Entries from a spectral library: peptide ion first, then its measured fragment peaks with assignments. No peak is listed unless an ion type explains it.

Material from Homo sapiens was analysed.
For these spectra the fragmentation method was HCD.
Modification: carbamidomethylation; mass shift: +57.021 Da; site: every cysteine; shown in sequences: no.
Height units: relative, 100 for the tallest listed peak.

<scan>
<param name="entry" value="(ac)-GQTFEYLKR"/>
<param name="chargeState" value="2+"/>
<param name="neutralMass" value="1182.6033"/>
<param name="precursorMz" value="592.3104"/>
<peak_mz>120.081 136.076 175.119 200.103 221.129 228.098 249.124 277.120 286.188 301.153 303.215 311.136 312.119 329.147 378.166 416.299 458.204 476.214 478.765 533.789 534.284 579.363 583.306 583.802 587.247 605.259 690.393 691.383 708.406 855.473 956.521</peak_mz>
<h>15 5 49 13 12 57 10 9 5 7 20 43 5 28 6 23 20 5 18 12 23 63 22 32 5 7 11 6 92 100 84</h>
<annotation>"Imm-F" "Imm-Y" "y1" "a2" "int(TF-CO)" "b2" "int(TF)" "int(FE)" "y2-NH3" "a3" "y2" "b3-H2O" "b3-NH3" "b3" "int(TFE)" "y3" "b4-H2O" "b4" "y7(2+)" "y8-H2O(2+)" "y8-NH3(2+)" "y4" "parent-H2O(2+)" "parent-NH3(2+)" "b5-H2O" "b5" "y5-H2O" "y5-NH3" "y5" "y6" "y7"</annotation>
</scan>
Reliability: firm

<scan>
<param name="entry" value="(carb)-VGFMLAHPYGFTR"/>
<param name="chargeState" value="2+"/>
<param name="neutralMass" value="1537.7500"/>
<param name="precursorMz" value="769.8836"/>
<peak_mz>110.071 115.086 120.081 136.075 143.081 175.118 200.102 209.102 319.176 322.187 336.136 347.170 439.217 478.209 480.257 531.281 591.290 596.802 643.319 670.331 698.841 723.345 740.370 799.392 877.429 948.464 1061.553 1192.583 1396.692</peak_mz>
<h>22 11 62 23 9 12 20 3 18 3 9 62 11 36 4 6 12 4 9 3 11 4 100 3 49 45 24 19 3</h>
<annotation>"Imm-H" "a1" "Imm-F" "Imm-Y" "b1" "y1" "b2" "int(AH)" "a3" "int(LAH)" "int(GFM)" "b3" "y7(2+)" "b4" "y4" "y9(2+)" "b5" "y10(2+)" "y5" "y11(2+)" "y12(2+)" "y6-NH3" "y6" "b7" "y7" "y8" "y9" "y10" "y12"</annotation>
</scan>
Reliability: firm